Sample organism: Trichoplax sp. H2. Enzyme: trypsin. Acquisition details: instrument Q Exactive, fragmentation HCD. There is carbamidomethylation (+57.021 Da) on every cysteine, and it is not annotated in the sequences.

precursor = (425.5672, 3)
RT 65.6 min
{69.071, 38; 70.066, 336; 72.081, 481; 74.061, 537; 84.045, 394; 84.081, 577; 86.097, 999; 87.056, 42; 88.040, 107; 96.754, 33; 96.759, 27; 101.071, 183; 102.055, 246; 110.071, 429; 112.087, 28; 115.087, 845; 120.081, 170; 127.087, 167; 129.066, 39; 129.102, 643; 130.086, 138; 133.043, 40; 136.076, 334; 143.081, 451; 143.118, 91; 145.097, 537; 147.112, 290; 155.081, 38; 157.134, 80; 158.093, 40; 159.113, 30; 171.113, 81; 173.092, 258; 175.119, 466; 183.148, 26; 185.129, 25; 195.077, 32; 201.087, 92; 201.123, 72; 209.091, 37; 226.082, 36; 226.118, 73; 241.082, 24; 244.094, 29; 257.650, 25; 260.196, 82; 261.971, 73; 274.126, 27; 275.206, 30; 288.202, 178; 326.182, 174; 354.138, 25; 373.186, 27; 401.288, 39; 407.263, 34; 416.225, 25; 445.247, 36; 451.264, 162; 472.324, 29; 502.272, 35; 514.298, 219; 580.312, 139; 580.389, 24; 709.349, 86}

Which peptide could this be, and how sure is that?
{"TAVNKECALIR": "99%"}

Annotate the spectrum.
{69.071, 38 [unassigned]; 70.066, 336 [unassigned]; 72.081, 481 [V immonium]; 74.061, 537 [a1+]; 84.045, 394 [E-H2O immonium]; 84.081, 577 [K-NH3 immonium]; 86.097, 999 [L/I immonium]; 87.056, 42 [N immonium]; 88.040, 107 [unassigned]; 96.754, 33 [unassigned]; 96.759, 27 [unassigned]; 101.071, 183 [unassigned]; 102.055, 246 [E immonium]; 110.071, 429 [unassigned]; 112.087, 28 [R-NH3 immonium]; 115.087, 845 [unassigned]; 120.081, 170 [unassigned]; 127.087, 167 [unassigned]; 129.066, 39 [unassigned]; 129.102, 643 [unassigned]; 130.086, 138 [unassigned]; 133.043, 40 [C(cam) immonium]; 136.076, 334 [unassigned]; 143.081, 451 [unassigned]; 143.118, 91 [unassigned]; 145.097, 537 [a2+]; 147.112, 290 [unassigned]; 155.081, 38 [b2-H2O+]; 157.134, 80 [unassigned]; 158.093, 40 [y1-NH3+]; 159.113, 30 [unassigned]; 171.113, 81 [unassigned]; 173.092, 258 [b2+]; 175.119, 466 [y1+]; 183.148, 26 [unassigned]; 185.129, 25 [unassigned]; 195.077, 32 [unassigned]; 201.087, 92 [unassigned]; 201.123, 72 [unassigned]; 209.091, 37 [unassigned]; 226.082, 36 [unassigned]; 226.118, 73 [unassigned]; 241.082, 24 [unassigned]; 244.094, 29 [unassigned]; 257.650, 25 [b5++]; 260.196, 82 [unassigned]; 261.971, 73 [unassigned]; 274.126, 27 [unassigned]; 275.206, 30 [unassigned]; 288.202, 178 [y2+]; 326.182, 174 [unassigned]; 354.138, 25 [unassigned]; 373.186, 27 [unassigned]; 401.288, 39 [y3+]; 407.263, 34 [unassigned]; 416.225, 25 [unassigned]; 445.247, 36 [y7++]; 451.264, 162 [unassigned]; 472.324, 29 [y4+]; 502.272, 35 [y8++]; 514.298, 219 [b5+]; 580.312, 139 [unassigned]; 580.389, 24 [unassigned]; 709.349, 86 [unassigned]}

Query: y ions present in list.
y1, y2, y3, y4, y7 and y8.

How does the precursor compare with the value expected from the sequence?
The calculated value is m/z 425.5677, and the resulting error is -1.2 ppm.

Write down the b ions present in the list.
b2 and b5.

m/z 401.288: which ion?
Ion y3+ is the peak at m/z 401.288: the last 3 residues (LIR), charge 1+.